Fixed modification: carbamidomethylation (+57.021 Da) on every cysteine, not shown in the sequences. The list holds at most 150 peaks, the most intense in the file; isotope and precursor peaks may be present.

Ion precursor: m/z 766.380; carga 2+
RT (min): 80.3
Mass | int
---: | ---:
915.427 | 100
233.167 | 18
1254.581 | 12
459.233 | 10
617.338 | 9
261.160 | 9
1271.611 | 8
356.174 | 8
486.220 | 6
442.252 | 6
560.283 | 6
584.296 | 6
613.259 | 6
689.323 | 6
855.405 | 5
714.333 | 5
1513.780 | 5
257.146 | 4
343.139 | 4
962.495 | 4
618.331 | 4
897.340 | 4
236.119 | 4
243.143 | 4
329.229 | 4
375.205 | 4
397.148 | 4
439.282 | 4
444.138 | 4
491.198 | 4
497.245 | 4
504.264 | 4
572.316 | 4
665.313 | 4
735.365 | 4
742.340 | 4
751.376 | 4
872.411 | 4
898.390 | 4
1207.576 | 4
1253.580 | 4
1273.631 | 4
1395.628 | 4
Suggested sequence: FLENLPEEEQQR
Certainty: 90%
Also possible: nothing close
Modified residues: none
Monoisotopic mass: 1530.7314 Da
Bonds covered: 4 of 11
Observed mass: 1530.745 Da
Stretches of unproven order: F1-L2, E3-L5, P6-E7, E9-R12
Ions assigned: 233.17 a(2); 261.16 b(2); 560.28 y(4); 617.34 b(5); 689.32 y(5); 898.39 y(7)-NH3; 915.43 y(7); 1253.58 y(10)-H2O; 1254.58 y(10)-NH3; 1271.61 y(10)

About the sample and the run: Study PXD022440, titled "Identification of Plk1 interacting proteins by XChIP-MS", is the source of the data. Sample from Xenopus laevis. The digesting enzyme was trypsin. The experiment used TripleTOF 4600 as its mass spectrometer.